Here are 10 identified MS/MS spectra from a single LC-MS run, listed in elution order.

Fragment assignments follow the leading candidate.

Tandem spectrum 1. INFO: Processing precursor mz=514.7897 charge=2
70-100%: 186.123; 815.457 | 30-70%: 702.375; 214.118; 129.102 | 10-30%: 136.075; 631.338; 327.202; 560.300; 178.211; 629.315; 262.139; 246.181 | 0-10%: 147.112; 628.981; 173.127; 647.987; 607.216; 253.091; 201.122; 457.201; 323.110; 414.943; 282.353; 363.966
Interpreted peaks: 147.112 [y(1)], 246.181 [y(2)], 560.300 [y(6)], 631.338 [y(7)], 702.375 [y(8)], 815.457 [y(9)], 214.118 [b(2)], 327.202 [b(3)], 129.102 [y(1)-H2O], 186.123 [a(2)]
Possible sequences: {"NVLAAGGAEVK": "99%"}
Molecular formula: C44H77N13O15

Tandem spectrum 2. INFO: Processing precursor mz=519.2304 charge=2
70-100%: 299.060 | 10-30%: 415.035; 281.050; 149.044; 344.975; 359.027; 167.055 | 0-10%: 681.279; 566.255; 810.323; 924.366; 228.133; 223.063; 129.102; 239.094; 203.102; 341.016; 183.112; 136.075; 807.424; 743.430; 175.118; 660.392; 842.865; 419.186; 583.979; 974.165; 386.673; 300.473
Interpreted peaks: 175.118 [y(1)], 419.186 [y(3)], 566.255 [y(4)], 681.279 [y(5)], 810.323 [y(6)], 924.366 [y(7)], 228.133 [b(2)]
Possible sequences: {"LNEDFEDR": "90%"}
Molecular formula: C43H64N12O18

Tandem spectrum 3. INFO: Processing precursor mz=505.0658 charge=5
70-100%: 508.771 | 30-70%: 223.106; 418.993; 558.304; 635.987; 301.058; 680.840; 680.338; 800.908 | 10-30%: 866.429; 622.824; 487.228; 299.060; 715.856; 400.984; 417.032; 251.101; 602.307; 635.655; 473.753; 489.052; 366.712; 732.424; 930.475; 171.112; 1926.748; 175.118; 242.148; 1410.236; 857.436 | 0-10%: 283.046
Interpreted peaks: 175.118 [y(1)], 508.771 [y(8)^2], 558.304 [y(9)^2], 622.824 [y(10)^2], 680.338 [y(11)^2], 715.856 [y(12)^2], 800.908 [y(14)^2], 866.429 [y(15)^2], 930.475 [y(16)^2], 171.112 [b(2)], 223.106 [internal SY-CO], 242.148 [internal LQ], 251.101 [internal SY], 680.840 [y(11)^2 M+1]
Possible sequences: {"AVSYLQKMGLADEVATYHRVNR": "90%"}
Molecular formula: C110H177N33O33S

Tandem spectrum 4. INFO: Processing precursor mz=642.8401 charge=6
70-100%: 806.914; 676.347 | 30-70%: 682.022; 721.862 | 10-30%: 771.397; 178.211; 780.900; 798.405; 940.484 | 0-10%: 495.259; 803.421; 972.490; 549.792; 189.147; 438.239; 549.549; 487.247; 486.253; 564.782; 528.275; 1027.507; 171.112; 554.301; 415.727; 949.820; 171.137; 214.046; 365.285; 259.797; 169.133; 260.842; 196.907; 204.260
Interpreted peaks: 803.421 [y(8)], 940.484 [y(9)], 1027.507 [y(10)], 564.782 [y(11)^2], 721.862 [y(14)^2], 771.397 [y(15)^2], 806.914 [y(16)^2], 438.239 [b(8)^2], 495.259 [b(9)^2], 682.022 [b(18)^3], 798.405 [y(16)-NH3^2], 972.490 [b(9)-NH3], 486.253 [b(9)-H2O^2], 171.112 [internal VA]
Possible sequences: {"QGKPVEHVNPPQTFKIENPVAVVNTTSHSEAANALK": "90%"}
Molecular formula: C169H271N49O54

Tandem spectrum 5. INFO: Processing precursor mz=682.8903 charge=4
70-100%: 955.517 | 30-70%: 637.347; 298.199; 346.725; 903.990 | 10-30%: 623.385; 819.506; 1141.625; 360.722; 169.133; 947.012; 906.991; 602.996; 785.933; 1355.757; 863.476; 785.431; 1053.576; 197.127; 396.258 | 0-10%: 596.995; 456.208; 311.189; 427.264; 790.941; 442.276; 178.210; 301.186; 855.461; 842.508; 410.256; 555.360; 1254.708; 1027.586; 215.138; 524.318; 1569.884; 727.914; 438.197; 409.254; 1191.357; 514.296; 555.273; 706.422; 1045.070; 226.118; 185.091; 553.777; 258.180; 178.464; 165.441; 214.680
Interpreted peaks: 301.186 [y(3)], 842.508 [y(8)], 1027.586 [y(10)], 514.296 [y(10)^2], 1141.625 [y(11)], 1254.708 [y(12)], 1355.757 [y(13)], 727.914 [y(14)^2], 785.431 [y(15)^2], 863.476 [y(17)^2], 906.991 [y(18)^2], 955.517 [y(19)^2], 637.347 [y(19)^3], 1053.576 [y(21)^2], 427.264 [b(4)], 524.318 [b(5)], 623.385 [b(6)], 360.722 [b(7)^2], 819.506 [b(8)], 410.256 [b(8)^2], 947.012 [y(19)-NH3^2], 1045.070 [y(21)-NH3^2], 409.254 [b(4)-H2O], 169.133 [internal PV-CO], 185.091 [internal PS], 197.127 [internal PV], 215.138 [internal TI], 226.118 [internal QP], 456.208 [internal PSGVD], 555.273 [internal PSGVDV], 785.933 [y(15)^2 M+1]
Possible sequences: {"IGKQPVPVPSGVDVTINGQNLSVKGPK": "99%"}
Molecular formula: C121H206N34O37

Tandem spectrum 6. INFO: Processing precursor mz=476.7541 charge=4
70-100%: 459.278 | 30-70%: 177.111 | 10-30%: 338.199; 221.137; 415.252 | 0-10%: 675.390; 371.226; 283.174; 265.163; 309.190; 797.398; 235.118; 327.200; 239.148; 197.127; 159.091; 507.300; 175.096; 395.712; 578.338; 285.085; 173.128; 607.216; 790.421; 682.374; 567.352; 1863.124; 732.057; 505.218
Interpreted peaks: 507.300 [y(4)], 578.338 [y(5)], 675.390 [y(6)], 338.199 [y(6)^2], 790.421 [y(7)], 395.712 [y(7)^2], 567.352 [b(5)-H2O], 682.374 [b(6)-H2O], 797.398 [b(7)-H2O], 159.091 [imm W]
Possible sequences: {"EITKIDDLWDPAFKGR": "90%"}
Molecular formula: C87H134N22O26

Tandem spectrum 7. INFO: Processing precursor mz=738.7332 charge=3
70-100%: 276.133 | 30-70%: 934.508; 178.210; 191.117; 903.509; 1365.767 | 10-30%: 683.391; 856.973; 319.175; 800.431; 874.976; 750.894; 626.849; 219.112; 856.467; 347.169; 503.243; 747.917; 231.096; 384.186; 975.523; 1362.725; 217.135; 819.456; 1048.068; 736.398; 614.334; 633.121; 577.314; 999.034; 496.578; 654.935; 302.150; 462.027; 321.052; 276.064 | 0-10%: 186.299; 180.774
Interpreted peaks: 503.243 [y(5)], 934.508 [y(17)^2], 219.112 [b(2)], 276.133 [b(3)], 347.169 [b(4)], 1362.725 [b(13)], 856.467 [b(16)^2], 1048.068 [b(20)^2], 231.096 [y(2)-NH3], 975.523 [b(19)-NH3^2], 191.117 [a(2)], 319.175 [a(4)], 384.186 [internal PSAQ], 856.973 [b(16)^2 M+1]
Possible sequences: {"AFGAPPPRWPATLHVLPSAQT": "90%"}
Molecular formula: C104H156N28O26

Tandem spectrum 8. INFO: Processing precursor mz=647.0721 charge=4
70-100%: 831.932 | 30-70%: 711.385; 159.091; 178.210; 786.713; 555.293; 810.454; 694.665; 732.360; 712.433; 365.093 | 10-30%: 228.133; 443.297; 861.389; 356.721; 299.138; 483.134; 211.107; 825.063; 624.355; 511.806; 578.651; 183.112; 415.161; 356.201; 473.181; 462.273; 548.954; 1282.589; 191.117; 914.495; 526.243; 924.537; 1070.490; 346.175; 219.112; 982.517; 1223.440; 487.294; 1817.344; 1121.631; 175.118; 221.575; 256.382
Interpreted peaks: 175.118 [y(1)], 487.294 [y(5)], 624.355 [y(6)], 711.385 [y(7)], 356.201 [y(7)^2], 810.454 [y(8)], 462.273 [y(9)^2], 511.806 [y(10)^2], 694.665 [y(19)^3], 732.360 [y(20)^3], 786.713 [y(21)^3], 228.133 [b(2)], 211.107 [b(2)-NH3]
Possible sequences: {"LNYLDDHDFDSDIVLVSHGAAIR": "90%"}
Molecular formula: C114H173N31O38

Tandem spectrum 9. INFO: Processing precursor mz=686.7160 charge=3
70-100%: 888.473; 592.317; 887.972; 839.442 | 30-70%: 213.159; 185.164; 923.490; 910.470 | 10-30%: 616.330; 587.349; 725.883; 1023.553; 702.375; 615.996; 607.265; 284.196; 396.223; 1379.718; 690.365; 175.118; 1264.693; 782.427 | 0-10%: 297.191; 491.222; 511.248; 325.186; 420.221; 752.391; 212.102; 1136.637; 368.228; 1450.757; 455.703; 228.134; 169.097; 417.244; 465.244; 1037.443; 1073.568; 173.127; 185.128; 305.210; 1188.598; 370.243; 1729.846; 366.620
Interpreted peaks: 175.118 [y(1)], 417.244 [y(3)], 587.349 [y(5)], 702.375 [y(6)], 420.221 [y(7)^2], 910.470 [y(8)], 1023.553 [y(9)], 1136.637 [y(10)], 1264.693 [y(11)], 1379.718 [y(12)], 690.365 [y(12)^2], 1450.757 [y(13)], 725.883 [y(13)^2], 782.427 [y(14)^2], 887.972 [y(17)^2], 592.317 [y(17)^3], 923.490 [y(18)^2], 615.996 [y(18)^3], 213.159 [b(2)], 284.196 [b(3)], 185.164 [a(2)], 169.097 [internal AP], 185.128 [internal IA], 212.102 [internal PGG], 228.134 [internal GGL], 325.186 [internal PGGL], 396.223 [internal PGGLA], 511.248 [internal PGGLAD], 616.330 [y(18)^3 M+1], 888.473 [y(17)^2 M+1]
Possible sequences: {"VIAPGGLADQLLAHDGLIER": "99%"}
Molecular formula: C91H152N26O28

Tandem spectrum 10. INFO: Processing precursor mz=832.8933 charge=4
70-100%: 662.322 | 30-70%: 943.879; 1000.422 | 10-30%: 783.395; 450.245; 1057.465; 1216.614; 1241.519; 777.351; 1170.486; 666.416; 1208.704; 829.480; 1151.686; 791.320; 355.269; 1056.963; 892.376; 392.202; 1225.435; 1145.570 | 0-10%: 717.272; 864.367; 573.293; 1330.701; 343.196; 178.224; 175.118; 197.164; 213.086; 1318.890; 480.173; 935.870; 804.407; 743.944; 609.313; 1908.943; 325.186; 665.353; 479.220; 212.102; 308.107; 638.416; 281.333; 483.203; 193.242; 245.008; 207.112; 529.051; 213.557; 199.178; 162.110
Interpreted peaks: 175.118 [y(1)], 450.245 [y(3)], 662.322 [y(5)], 777.351 [y(6)], 892.376 [y(7)], 1170.486 [y(9)], 1241.519 [y(10)], 943.879 [y(15)^2], 1000.422 [y(16)^2], 1056.963 [y(17)^2], 355.269 [b(3)], 666.416 [b(6)], 829.480 [b(7)], 1145.570 [b(10)], 573.293 [b(10)^2], 1216.614 [b(11)], 665.353 [b(12)^2], 213.086 [internal PD], 308.107 [internal C[+57.0215]F], 480.173 [internal YSND], 1057.465 [y(17)^2 M+1]
Possible sequences: {"KLLPDVYSNDALIC[+57.0215]FNSHAFMDDPDFQR": "99%"}
Molecular formula: C148H218N38O46S2

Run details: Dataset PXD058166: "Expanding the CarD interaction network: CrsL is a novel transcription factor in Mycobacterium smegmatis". The sample originates from Mycolicibacterium smegmatis. FLAG pull-downs were used to find interaction partners of the essential transcription factor CarD and of ApeB in Mycobacterium smegmatis. Eluates from CarD-FLAG, ApeB-FLAG and untagged wild-type strains were analysed at exponential and stationary growth phase, one run each. Recorded for this sample: material: cells; genotype: ApeB-FLAG; treatment: anhydrotetracycline induction; dose: 10 ng/mL anhydrotetracycline; time: stationary phase (24 h); medium: Middlebrook 7H9 with 0.2% glycerol and 0.05% Tween 80; extract: anti-FLAG immunoprecipitation eluate. Enzymatic digestion was performed using trypsin. Data were collected with HCD fragmentation on Orbitrap Fusion Lumos.